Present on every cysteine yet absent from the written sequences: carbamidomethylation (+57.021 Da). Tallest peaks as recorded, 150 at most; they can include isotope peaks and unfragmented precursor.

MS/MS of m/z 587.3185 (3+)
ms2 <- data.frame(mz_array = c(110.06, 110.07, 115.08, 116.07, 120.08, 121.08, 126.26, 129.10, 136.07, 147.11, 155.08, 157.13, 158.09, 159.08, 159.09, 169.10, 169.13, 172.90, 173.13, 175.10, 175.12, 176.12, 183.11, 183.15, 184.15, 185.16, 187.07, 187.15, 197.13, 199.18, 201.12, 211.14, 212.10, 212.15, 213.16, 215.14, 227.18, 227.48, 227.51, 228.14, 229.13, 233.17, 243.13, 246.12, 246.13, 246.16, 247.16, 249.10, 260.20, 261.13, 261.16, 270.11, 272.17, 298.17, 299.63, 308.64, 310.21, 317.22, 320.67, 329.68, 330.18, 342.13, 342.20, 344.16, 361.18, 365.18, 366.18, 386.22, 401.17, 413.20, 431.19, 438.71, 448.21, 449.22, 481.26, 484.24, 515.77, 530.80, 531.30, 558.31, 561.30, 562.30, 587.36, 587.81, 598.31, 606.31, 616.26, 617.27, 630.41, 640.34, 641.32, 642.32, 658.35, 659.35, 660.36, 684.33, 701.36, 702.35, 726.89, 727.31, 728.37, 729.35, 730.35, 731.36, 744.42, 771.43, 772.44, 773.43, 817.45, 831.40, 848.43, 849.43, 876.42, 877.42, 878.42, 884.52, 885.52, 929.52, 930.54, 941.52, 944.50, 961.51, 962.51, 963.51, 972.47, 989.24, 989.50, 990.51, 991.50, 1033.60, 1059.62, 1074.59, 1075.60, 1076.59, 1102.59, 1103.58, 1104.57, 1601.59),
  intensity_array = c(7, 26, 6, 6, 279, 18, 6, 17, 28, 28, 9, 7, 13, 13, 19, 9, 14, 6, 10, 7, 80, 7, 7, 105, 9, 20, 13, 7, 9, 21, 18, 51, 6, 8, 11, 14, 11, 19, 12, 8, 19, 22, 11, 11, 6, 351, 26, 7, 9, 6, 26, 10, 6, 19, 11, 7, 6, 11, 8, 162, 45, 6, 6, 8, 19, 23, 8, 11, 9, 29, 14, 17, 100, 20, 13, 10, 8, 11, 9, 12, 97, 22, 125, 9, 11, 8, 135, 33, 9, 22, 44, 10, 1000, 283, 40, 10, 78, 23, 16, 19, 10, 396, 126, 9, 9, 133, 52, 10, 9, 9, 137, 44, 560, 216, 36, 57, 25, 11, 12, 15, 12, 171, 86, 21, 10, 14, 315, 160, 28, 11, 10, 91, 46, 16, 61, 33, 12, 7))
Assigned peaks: 120.08 is imm(F), 121.08 is imm(F) iso1, 158.09 is y1-NH3, 159.08 is int. AS, 173.13 is int. LS-CO, 175.12 is y1, 176.12 is y1 iso1, 183.11 is int. LS-H2O, 183.15 is int. LP-CO, 184.15 is int. LP-CO iso1, 187.07 is int. DA, 201.12 is int. LS, 211.14 is int. LP, 212.15 is int. LP iso1, 229.13 is y2-NH3, 233.17 is int. LF-CO, 246.16 is y2, 247.16 is y2 iso1, 261.16 is int. LF, 298.17 is int. PLS, 299.63 is b6-H2O 2+, 308.64 is b6 2+, 320.67 is y6-H2O 2+, 329.68 is y6 2+, 330.18 is y6 2+ iso1, 344.16 is y3-NH3, 361.18 is y3, 365.18 is b7 2+, 386.22 is y7 2+, 401.17 is b3, 413.20 is int. PLSD, 431.19 is y4-NH3, 438.71 is b8 2+, 448.21 is y4, 449.22 is y4 iso1, 484.24 is int. PLSDA, 561.30 is y5, 562.30 is y5 iso1, 616.26 is b6, 617.27 is b6 iso1, 640.34 is y6-H2O, 641.32 is y6-NH3, 642.32 is y6-NH3 iso1, 658.35 is y6, 659.35 is y6 iso1, 660.36 is y6 iso2, 701.36 is a7, 702.35 is a7 iso1, 729.35 is b7, 730.35 is b7 iso1, 731.36 is b7 iso2, 771.43 is y7, 772.44 is y7 iso1, 848.43 is a8, 849.43 is a8 iso1, 876.42 is b8, 877.42 is b8 iso1, 878.42 is b8 iso2, 884.52 is y8, 885.52 is y8 iso1, 961.51 is a9, 962.51 is a9 iso1, 963.51 is a9 iso2, 972.47 is b9-NH3, 989.50 is b9, 990.51 is b9 iso1, 991.50 is b9 iso2, 1074.59 is a10, 1075.60 is a10 iso1, 1076.59 is a10 iso2, 1102.59 is b10
Best candidate: RDEASGLFLLPLSDAR
Conf.: 0.99
Runners-up: -
Monoisotopic mass: 1758.9264 Da; Bond coverage: 11 of 15; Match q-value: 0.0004; Source protein: Plectin (PLEC, A0A3Q1MRS3); Organism: Bos taurus; Precursor neutral mass: 1758.934 Da; Residues the ladder does not order: R1-E3, A4-G6

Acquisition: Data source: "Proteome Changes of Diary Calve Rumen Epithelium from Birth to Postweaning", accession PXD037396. The sample was obtained from Bos taurus. Experimental condition: strain: Holstein; material: rumen epithelium. Proteolysis was carried out with trypsin. Peptides were fragmented with HCD and the spectra were recorded on Q Exactive HF.